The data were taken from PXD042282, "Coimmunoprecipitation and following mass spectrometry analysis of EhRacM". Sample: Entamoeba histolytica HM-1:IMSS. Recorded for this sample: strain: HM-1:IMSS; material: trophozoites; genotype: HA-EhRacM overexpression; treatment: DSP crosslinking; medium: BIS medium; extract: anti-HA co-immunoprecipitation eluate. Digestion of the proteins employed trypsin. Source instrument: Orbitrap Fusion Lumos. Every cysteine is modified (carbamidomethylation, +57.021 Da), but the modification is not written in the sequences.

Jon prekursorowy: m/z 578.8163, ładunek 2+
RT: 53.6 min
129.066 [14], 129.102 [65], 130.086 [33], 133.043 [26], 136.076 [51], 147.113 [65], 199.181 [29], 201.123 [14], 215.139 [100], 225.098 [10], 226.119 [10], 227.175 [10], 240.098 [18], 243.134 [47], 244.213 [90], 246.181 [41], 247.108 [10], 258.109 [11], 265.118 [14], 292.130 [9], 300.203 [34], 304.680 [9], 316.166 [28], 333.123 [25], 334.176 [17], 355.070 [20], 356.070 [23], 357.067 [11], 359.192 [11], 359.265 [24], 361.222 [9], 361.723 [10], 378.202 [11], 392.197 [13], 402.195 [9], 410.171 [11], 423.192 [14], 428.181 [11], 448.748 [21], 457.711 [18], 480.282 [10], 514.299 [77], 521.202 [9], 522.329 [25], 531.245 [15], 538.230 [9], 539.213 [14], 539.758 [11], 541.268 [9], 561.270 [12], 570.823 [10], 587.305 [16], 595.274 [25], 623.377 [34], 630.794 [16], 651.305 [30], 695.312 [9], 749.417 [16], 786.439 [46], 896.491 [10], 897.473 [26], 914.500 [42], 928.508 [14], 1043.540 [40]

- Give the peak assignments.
  129.102 -> y1-H2O | 130.086 -> y1-NH3 | 136.076 -> Y immonium | 147.113 -> y1 | 215.139 -> a2 | 243.134 -> b2 | 246.181 -> y2 | 359.265 -> y3 | 378.202 -> int. TYL | 410.171 -> int. YTY-H2O | 428.181 -> int. YTY | 448.748 -> y7-H2O++ | 522.329 -> y4 | 541.268 -> int. YTYL | 623.377 -> y5 | 786.439 -> y6 | 896.491 -> y7-H2O | 897.473 -> y7-NH3 | 914.500 -> y7 | 1043.540 -> y8

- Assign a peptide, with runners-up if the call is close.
  IEQYTYLVK [secure, 99%]

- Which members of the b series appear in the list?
  b2.

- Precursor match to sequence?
  From the calculated m/z, 578.8161, an error of +0.4 ppm follows.

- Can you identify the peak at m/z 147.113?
  The signal at m/z 147.113 is annotated y1: the last residue (K), charge 1+.